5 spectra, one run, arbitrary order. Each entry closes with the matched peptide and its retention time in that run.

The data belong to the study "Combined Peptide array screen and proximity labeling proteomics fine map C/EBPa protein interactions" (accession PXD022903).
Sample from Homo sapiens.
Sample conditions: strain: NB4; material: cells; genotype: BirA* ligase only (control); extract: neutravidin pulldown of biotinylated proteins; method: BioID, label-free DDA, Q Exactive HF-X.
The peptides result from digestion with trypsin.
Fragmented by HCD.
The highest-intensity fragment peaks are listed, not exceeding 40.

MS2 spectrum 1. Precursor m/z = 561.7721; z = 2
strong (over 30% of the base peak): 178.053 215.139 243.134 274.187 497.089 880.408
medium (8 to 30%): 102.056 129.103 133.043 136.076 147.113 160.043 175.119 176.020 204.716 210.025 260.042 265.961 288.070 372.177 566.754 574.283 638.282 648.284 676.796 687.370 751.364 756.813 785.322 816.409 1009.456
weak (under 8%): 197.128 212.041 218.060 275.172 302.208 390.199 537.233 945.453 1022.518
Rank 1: LEELTM(ox)DGAK
Certainty: very strong, 99%
Peaks accounted for: 147.113 = y_1+ | 275.172 = y_3+ | 390.199 = y_4+ | 537.233 = y_5+ | 638.282 = y_6+ | 751.364 = y_7+ | 880.408 = y_8+ | 1009.456 = y_9+ | 243.134 = b_2+ | 372.177 = b_3+ | 129.103 = y_1-H2O+ | 574.283 = y_6-CH4SO+ | 687.370 = y_7-CH4SO+ | 816.409 = y_8-CH4SO+ | 945.453 = y_9-CH4SO+ | 215.139 = a_2+ | 102.056 = imm E
Elution time: 28.3 minutes

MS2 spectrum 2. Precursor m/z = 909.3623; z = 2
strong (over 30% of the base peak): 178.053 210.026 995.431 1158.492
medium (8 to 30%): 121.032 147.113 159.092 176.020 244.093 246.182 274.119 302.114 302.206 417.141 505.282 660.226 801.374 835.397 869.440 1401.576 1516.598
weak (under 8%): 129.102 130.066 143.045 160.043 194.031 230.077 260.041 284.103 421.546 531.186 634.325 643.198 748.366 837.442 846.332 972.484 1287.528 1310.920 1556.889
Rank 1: DWDNEYC(cam)SNEC(cam)VVK
Certainty: very strong, 99%
Peaks accounted for: 147.113 = y_1+ | 246.182 = y_2+ | 505.282 = y_4+ | 634.325 = y_5+ | 748.366 = y_6+ | 835.397 = y_7+ | 995.431 = y_8+ | 1158.492 = y_9+ | 1287.528 = y_10+ | 1401.576 = y_11+ | 1516.598 = y_12+ | 302.114 = b_2+ | 417.141 = b_3+ | 531.186 = b_4+ | 660.226 = b_5+ | 129.102 = y_1-H2O+ | 284.103 = b_2-H2O+ | 643.198 = b_5-NH3+ | 274.119 = a_2+ | 230.077 = DN internal | 244.093 = NE internal | 159.092 = imm W
Elution time: 57.2 minutes

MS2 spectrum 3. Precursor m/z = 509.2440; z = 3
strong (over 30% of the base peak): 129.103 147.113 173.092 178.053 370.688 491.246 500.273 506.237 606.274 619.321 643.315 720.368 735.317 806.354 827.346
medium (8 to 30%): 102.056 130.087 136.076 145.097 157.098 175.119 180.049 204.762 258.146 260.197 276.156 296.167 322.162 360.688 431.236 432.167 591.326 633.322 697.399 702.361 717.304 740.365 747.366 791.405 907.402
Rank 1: GRYEITAEDSQEK
Certainty: very strong, 99%
Peaks accounted for: 147.113 = y_1+ | 276.156 = y_2+ | 491.246 = y_4+ | 606.274 = y_5+ | 735.317 = y_6+ | 806.354 = y_7+ | 907.402 = y_8+ | 506.237 = b_4+ | 619.321 = b_5+ | 720.368 = b_6+ | 360.688 = b_6++ | 791.405 = b_7+ | 129.103 = y_1-H2O+ | 130.087 = y_1-NH3+ | 258.146 = y_2-H2O+ | 717.304 = y_6-H2O+ | 702.361 = b_6-H2O+ | 591.326 = a_5+ | 145.097 = TA-CO internal | 173.092 = TA internal | 102.056 = imm E | 136.076 = imm Y
Elution time: 21.7 minutes

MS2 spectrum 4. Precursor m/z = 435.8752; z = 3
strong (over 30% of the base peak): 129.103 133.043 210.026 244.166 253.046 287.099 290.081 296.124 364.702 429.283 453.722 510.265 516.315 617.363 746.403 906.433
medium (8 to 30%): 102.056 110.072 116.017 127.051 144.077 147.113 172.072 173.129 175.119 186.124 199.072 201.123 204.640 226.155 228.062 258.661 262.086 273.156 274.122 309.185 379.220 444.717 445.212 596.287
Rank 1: NGDIC(cam)ETSGKPK
Certainty: very strong, 99%
Peaks accounted for: 147.113 = y_1+ | 244.166 = y_2+ | 429.283 = y_4+ | 516.315 = y_5+ | 258.661 = y_5++ | 617.363 = y_6+ | 309.185 = y_6++ | 746.403 = y_7+ | 906.433 = y_8+ | 453.722 = y_8++ | 510.265 = y_9++ | 596.287 = y_11++ | 172.072 = b_2+ | 287.099 = b_3+ | 129.103 = y_1-H2O+ | 226.155 = y_2-H2O+ | 364.702 = y_7-H2O++ | 444.717 = y_8-H2O++ | 445.212 = y_8-NH3++ | 144.077 = a_2+ | 186.124 = GK internal | 262.086 = C(cam)E-CO internal | 273.156 = SGK internal | 274.122 = IC(cam) internal | 290.081 = C(cam)E internal | 102.056 = imm E | 133.043 = imm C(cam)
Elution time: 9.5 minutes

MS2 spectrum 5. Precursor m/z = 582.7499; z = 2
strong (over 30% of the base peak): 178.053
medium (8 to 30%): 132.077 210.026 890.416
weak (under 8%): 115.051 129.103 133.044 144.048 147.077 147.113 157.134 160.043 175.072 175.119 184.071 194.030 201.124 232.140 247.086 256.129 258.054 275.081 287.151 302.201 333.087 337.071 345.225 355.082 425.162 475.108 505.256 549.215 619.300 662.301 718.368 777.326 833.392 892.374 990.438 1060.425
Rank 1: NC(cam)GDVNC(cam)IGR
Certainty: very strong, 99%
Peaks accounted for: 175.119 = y_1+ | 232.140 = y_2+ | 345.225 = y_3+ | 505.256 = y_4+ | 619.300 = y_5+ | 718.368 = y_6+ | 833.392 = y_7+ | 890.416 = y_8+ | 275.081 = b_2+ | 258.054 = b_2-NH3+ | 247.086 = a_2+ | 333.087 = C(cam)GD internal | 133.044 = imm C(cam)
Elution time: 21.0 minutes